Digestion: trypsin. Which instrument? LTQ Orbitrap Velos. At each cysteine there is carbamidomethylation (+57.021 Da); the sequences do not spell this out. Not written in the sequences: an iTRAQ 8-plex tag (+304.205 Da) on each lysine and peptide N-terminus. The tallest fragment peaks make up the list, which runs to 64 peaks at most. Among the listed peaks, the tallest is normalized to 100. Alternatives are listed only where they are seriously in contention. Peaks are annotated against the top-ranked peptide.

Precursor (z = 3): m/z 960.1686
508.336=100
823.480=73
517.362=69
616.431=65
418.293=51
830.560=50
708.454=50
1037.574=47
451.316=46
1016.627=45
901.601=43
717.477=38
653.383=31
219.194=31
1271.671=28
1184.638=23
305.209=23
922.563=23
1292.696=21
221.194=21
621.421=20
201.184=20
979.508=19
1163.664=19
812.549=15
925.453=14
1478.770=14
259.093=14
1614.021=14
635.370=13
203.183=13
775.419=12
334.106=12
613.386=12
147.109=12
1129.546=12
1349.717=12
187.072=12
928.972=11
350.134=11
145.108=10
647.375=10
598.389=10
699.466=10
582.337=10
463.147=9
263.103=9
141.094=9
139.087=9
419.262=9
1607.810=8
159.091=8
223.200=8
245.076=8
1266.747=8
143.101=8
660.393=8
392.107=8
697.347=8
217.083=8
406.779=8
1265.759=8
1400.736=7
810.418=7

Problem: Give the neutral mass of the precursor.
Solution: (m/z − 1.00728) × 3 = 2877.484 Da.

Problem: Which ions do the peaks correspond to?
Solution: 187.07 is internal AD, 217.08 is internal ES, 259.09 is internal EE, 263.10 is internal FD, 305.21 is tag ion, 334.11 is internal ADM[+15.9949], 350.13 is internal SFD, 418.29 is b1, 451.32 is y1, 463.15 is internal ADM[+15.9949]E, 508.34 is y2, 517.36 is b2, 616.43 is b3, 621.42 is y3, 699.47 is b4-H2O, 708.45 is y4, 717.48 is b4, 812.55 is b5-H2O, 823.48 is y5, 830.56 is b5, 901.60 is b6, 1016.63 is b7, 1037.57 is y7, 1163.66 is b8, 1184.64 is y8, 1271.67 is y9, 1292.70 is b9, 1349.72 is b10, 1478.77 is b11, 1607.81 is b12

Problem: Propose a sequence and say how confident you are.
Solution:
1. LVVTLADM[+15.9949]EGEESFDVDSLGK - confident, 99%

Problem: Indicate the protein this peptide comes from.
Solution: T-complex protein 1 subunit alpha (PTTT1_LOCUS53439, A0A8J9X7J5), residues 330 to 350.

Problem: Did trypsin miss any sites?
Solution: Zero.

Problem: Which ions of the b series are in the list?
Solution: b1, b2, b3, b4, b5, b6, b7, b8, b9, b10, b11 and b12.

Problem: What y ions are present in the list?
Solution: y1, y2, y3, y4, y5, y7, y8 and y9.